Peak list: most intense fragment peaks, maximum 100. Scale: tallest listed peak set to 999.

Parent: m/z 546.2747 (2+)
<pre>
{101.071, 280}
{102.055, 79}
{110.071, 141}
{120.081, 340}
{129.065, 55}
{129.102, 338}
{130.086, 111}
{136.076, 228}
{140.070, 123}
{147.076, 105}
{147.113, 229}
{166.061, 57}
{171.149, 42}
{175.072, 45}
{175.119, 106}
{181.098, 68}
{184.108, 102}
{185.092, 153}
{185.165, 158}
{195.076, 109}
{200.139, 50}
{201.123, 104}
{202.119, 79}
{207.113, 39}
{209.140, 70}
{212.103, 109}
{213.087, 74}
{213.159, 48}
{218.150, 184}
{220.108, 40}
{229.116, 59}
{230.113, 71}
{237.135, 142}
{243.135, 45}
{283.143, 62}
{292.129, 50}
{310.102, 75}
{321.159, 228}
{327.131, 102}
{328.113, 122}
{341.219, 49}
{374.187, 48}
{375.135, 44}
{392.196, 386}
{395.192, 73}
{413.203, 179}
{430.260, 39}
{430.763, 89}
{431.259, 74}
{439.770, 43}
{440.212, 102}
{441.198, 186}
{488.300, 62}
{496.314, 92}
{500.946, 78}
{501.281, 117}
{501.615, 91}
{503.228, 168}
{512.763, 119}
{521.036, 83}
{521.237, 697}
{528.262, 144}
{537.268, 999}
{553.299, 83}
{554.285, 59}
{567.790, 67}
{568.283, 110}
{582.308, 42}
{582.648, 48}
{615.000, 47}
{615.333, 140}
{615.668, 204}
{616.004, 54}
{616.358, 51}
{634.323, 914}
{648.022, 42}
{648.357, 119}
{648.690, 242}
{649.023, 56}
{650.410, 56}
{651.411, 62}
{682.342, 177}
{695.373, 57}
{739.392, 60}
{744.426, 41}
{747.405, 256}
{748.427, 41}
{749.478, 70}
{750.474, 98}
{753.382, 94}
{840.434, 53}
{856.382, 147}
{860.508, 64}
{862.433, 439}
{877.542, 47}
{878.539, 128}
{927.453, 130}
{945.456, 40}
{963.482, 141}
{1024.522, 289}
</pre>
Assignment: QTDLLEACAK - 0.99
Elemental formula: C45H78N12O17S | Theoretical neutral mass: 1090.5329 Da | Explained intensity: 54% | Protein: 3-deoxy-8-phosphooctulonate synthase (Amuc_0676, B2UPX8) | Measured neutral mass: 1090.535 Da | Residues the ladder does not order: none
What each peak is:
| m/z | ion |
|---|---|
| 101.071 | a1 |
| 102.055 | immonium E |
| 129.102 | y1-H2O |
| 130.086 | y1-NH3 |
| 147.113 | y1 |
| 200.139 | y2-H2O |
| 201.123 | y2-NH3 |
| 202.119 | a2 |
| 212.103 | b2-H2O |
| 213.087 | b2-NH3 |
| 218.150 | y2 |
| 229.116 | int. DL |
| 230.113 | b2 |
| 243.135 | int. LE |
| 321.159 | y3 |
| 327.131 | b3-H2O |
| 328.113 | b3-NH3 |
| 374.187 | y4-H2O |
| 375.135 | int. EACA |
| 392.196 | y4 |
| 440.212 | b4-H2O |
| 441.198 | b4-NH3 |
| 503.228 | y5-H2O |
| 521.237 | y5 |
| 537.268 | p-H2O 2+ |
| 553.299 | b5-H2O |
| 554.285 | b5-NH3 |
| 634.323 | y6 |
| 682.342 | b6-H2O |
| 747.405 | y7 |
| 753.382 | b7-H2O |
| 856.382 | b8-H2O |
| 862.433 | y8 |
| 963.482 | y9 |

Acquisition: Taxonomy: Akkermansia muciniphila ATCC BAA-835. Sample conditions: strain: MucT (ATCC BAA-835); material: cells; medium: basal medium; treatment: vehicle control; time: 21 h. Proteins were cut into peptides with trypsin. Instrument and fragmentation method: Orbitrap Exploris 480, HCD.